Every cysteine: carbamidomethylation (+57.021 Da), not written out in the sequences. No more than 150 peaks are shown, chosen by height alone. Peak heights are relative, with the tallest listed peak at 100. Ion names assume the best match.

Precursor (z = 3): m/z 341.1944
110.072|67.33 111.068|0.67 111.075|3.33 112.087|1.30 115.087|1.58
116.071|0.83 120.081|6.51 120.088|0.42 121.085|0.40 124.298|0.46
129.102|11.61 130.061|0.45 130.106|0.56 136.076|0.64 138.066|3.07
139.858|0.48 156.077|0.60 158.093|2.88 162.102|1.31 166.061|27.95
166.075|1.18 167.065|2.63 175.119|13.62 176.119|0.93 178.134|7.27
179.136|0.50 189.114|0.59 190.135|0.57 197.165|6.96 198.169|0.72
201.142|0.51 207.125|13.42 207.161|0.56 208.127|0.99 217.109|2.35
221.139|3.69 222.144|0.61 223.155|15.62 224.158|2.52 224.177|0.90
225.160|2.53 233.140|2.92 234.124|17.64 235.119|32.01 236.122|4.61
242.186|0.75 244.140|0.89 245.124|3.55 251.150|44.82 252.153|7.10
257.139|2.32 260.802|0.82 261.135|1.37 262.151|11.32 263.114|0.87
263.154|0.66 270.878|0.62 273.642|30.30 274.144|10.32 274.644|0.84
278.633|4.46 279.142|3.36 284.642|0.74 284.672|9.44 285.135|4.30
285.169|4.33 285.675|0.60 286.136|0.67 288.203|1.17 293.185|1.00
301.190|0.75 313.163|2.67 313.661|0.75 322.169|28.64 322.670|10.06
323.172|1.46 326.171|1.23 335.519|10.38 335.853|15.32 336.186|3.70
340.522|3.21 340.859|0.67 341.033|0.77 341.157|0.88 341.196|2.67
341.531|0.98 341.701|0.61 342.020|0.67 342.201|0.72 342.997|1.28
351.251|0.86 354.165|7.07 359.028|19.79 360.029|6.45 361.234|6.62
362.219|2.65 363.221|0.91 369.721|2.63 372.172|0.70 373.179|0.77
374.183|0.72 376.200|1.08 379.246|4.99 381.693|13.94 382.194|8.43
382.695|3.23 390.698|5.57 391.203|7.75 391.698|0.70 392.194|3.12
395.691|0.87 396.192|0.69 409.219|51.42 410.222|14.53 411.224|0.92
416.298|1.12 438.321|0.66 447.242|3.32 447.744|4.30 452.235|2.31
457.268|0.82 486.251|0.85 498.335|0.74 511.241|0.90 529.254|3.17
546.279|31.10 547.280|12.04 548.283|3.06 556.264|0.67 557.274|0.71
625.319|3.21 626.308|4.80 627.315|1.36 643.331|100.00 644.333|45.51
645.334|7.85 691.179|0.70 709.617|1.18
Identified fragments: y1 (175.119), y2 (262.151), y3 (409.219), y4 (546.279), y4^2 (273.642), y5 (643.331), y5^2 (322.169), y6^2 (390.698), y6^3 (260.802), y7^2 (447.242), b2 (242.186), b3 (379.246), y1-NH3 (158.093), y2-H2O (244.140), y2-NH3 (245.124), y3-NH3 (392.194), y4-NH3 (529.254), y5-H2O (625.319), y5-NH3 (626.308), y5-H2O^2 (313.163), y6-H2O^2 (381.693), b2-H2O (224.177), b2-NH3 (225.160), b3-H2O (361.234), b3-NH3 (362.219), a3 (351.251), parent-NH3^3 (335.519), parent^3 (341.196), internal HP-CO (207.125), internal LH-CO (223.155), internal HP (235.119), internal LH (251.150), internal HF-CO (257.139), internal HF (285.135), H immonium (110.072), R-NH3 immonium (112.087), F immonium (120.081), H immonium+i (111.075), F immonium+i (121.085), internal HP-CO+i (208.127), internal LH-CO+i (224.158), internal HP+i (236.122), internal LH+i (252.153), y2+i (263.154), y4^2+i (274.144), y4^2+2i (274.644), internal HF+i (286.136), y5-H2O^2+i (313.661), y5^2+i (322.670), y5^2+2i (323.172), parent^3+i (341.531), b3-NH3+i (363.221), y6-H2O^2+i (382.194), y6-H2O^2+2i (382.695), y3+i (410.222), y3+2i (411.224), y4+i (547.280), y4+2i (548.283), y5-NH3+i (627.315), y5+i (644.333), y5+2i (645.334)
Peptide matches:
1. KLHPHFSR (almost certain)
Molecular formula: C47H72N16O10; Bond coverage: 7 of 7; Measured neutral mass: 1020.561 Da; Residues whose order the peaks leave open: none

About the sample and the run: The sample originates from Homo sapiens. Fragmentation: HCD.